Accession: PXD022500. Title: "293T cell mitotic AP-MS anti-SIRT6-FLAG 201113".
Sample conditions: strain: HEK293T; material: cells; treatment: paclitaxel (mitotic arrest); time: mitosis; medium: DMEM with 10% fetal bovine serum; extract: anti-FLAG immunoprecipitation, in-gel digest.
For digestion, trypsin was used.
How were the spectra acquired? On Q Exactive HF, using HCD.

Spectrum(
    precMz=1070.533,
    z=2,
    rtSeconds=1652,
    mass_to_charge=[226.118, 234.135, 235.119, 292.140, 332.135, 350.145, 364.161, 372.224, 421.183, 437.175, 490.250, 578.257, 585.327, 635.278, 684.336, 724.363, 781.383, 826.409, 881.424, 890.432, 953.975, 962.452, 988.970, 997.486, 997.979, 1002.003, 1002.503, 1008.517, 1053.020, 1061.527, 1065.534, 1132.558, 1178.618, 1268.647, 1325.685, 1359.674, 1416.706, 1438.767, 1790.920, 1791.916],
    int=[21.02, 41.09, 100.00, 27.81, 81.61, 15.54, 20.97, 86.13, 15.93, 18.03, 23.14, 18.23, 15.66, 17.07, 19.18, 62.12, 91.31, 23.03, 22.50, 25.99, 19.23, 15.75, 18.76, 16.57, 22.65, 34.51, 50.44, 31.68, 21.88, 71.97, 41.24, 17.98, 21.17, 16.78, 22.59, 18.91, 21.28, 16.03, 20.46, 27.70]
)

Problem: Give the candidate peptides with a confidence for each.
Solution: HPDSHQLFIGNLPH(cam)EVDK [fairly confident]

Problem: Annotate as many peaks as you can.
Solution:
mz,ion
235.119,b2
781.383,y6
332.135,b3-H2O
1061.527,prec-H2O++
1002.503,y17++ isotope
1065.534,y9
1002.003,y17++
1008.517,y8
292.140,int PH(cam)
1791.916,y15 isotope
890.432,b15++
490.250,y4
997.979,b17++ isotope
1325.685,y11
881.424,b15-H2O++
1178.618,y10
1790.920,y15
684.336,y5
1359.674,b12
988.970,b17-NH3++
437.175,b4
1132.558,b10
635.278,int PH(cam)EVD
997.486,b17++
1438.767,y12
421.183,int PH(cam)E
962.452,b8
350.145,b3

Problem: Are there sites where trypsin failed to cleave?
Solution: None.

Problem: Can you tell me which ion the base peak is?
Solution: m/z 235.119 is labelled b2, which refers to the first 2 residues (HP), charge 1+.